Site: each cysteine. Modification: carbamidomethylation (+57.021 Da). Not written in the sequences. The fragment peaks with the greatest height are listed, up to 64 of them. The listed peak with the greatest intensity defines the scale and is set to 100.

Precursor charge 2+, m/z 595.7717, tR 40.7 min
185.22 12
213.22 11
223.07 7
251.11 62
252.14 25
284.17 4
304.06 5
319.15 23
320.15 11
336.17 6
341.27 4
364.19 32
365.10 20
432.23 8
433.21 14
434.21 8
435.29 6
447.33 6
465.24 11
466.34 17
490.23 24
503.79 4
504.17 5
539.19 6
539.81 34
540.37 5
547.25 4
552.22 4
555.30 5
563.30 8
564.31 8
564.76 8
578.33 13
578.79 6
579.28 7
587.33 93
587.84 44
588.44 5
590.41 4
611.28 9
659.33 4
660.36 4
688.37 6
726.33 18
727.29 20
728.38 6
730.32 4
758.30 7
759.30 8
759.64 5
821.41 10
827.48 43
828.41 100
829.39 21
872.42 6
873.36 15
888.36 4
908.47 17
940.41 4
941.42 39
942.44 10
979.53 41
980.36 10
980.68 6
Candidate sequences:
- [Acetyl]-AHITYEDSGR, 99%
Modified residues: acetylation on the N-terminus | Molecular formula: C50H75N15O19 | Precursor error: -6.3 ppm | Intensity explained: 28% | Bonds covered: 6 of 9 | From protein: alpha-galactosidase (AB1Y20_004529, A0AB34IWG7) | Protein's organism: Prymnesium parvum | Neutral mass: 1189.529 Da
What each peak is:
185.22 12 ?
213.22 11 ?
223.07 7 a2
251.11 62 b2
252.14 25 ?
284.17 4 ?
304.06 5 ?
319.15 23 y3
320.15 11 ?
336.17 6 a3
341.27 4 ?
364.19 32 b3
365.10 20 ?
432.23 8 ?
433.21 14 ?
434.21 8 y4
435.29 6 ?
447.33 6 b4-H2O
465.24 11 b4
466.34 17 ?
490.23 24 ?
503.79 4 ?
504.17 5 ?
539.19 6 ?
539.81 34 ?
540.37 5 ?
547.25 4 ?
552.22 4 ?
555.30 5 ?
563.30 8 y5
564.31 8 ?
564.76 8 ?
578.33 13 ?
578.79 6 ?
579.28 7 ?
587.33 93 ?
587.84 44 ?
588.44 5 ?
590.41 4 ?
611.28 9 ?
659.33 4 ?
660.36 4 ?
688.37 6 ?
726.33 18 y6
727.29 20 ?
728.38 6 ?
730.32 4 ?
758.30 7 ?
759.30 8 ?
759.64 5 ?
821.41 10 ?
827.48 43 y7
828.41 100 ?
829.39 21 ?
872.42 6 b7
873.36 15 ?
888.36 4 ?
908.47 17 ?
940.41 4 y8
941.42 39 b8-H2O
942.44 10 b8-H2O isotope
979.53 41 ?
980.36 10 ?
980.68 6 ?

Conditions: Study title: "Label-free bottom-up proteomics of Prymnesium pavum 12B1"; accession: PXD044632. The specimen is from Prymnesium parvum. Sample details: strain: 12B1; material: lyophilized cell pellet; extract: tryptic peptides (urea/SDS lysate). Proteins were subjected to digestion with trypsin. Measured on Orbitrap Fusion (CID). The fragment scans are low resolution (about ±0.5 m/z).